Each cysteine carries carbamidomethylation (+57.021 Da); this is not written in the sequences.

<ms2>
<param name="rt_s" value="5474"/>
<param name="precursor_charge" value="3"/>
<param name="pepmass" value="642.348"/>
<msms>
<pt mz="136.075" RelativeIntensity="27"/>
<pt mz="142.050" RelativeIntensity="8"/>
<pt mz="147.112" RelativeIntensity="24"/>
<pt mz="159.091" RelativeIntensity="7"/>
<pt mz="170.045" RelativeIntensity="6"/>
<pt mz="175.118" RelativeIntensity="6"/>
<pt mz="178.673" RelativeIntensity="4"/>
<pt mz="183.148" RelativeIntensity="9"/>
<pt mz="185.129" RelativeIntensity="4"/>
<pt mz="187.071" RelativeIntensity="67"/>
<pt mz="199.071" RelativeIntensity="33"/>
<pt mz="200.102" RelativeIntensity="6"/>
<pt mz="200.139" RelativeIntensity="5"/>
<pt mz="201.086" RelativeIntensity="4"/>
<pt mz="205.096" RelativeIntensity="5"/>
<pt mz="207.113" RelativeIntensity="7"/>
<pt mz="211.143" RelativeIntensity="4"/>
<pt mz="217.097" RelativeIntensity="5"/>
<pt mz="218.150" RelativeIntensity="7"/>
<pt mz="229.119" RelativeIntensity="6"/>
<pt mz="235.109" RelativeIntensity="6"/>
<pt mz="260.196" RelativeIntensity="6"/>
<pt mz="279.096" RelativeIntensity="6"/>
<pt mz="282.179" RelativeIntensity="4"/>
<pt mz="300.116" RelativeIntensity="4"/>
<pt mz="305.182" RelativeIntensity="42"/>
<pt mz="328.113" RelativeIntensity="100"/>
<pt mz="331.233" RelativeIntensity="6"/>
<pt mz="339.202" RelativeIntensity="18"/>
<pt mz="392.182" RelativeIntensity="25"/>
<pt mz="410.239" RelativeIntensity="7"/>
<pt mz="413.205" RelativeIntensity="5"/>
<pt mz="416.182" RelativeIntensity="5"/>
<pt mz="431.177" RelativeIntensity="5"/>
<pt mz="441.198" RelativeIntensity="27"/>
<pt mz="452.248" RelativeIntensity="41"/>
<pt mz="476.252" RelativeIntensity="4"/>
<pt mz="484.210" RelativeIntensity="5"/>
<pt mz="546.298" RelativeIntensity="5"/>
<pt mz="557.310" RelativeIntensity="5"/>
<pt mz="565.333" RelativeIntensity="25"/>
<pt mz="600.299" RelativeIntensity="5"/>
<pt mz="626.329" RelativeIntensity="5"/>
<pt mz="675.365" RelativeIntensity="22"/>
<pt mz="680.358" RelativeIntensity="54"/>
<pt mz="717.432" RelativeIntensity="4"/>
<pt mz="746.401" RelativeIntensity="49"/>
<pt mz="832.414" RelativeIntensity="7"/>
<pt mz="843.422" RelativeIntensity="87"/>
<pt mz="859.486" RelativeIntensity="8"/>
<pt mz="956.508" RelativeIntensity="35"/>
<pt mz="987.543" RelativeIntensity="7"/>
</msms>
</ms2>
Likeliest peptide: FSPIQAFFGAIASQEALK
Confidence: fairly high
Modifications: none | Monoisotopic mass: 1924.0094 Da | Share of listed intensity explained: 17% | Observed mass: 1924.022 Da
Ions assigned:
m/z 746.40: y7
m/z 147.11: y1
m/z 675.37: y6
m/z 859.49: y8
m/z 207.11: a2
m/z 987.54: y10
m/z 331.23: y3
m/z 260.20: y2
m/z 235.11: b2
m/z 626.33: b6-H2O
m/z 217.10: b2-H2O

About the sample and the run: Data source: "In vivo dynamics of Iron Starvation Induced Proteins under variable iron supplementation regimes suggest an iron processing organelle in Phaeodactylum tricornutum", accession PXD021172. Source species: Phaeodactylum tricornutum. Conditions of this sample: material: cells. Digestion: trypsin. The experiment used Q Exactive Plus as its mass spectrometer.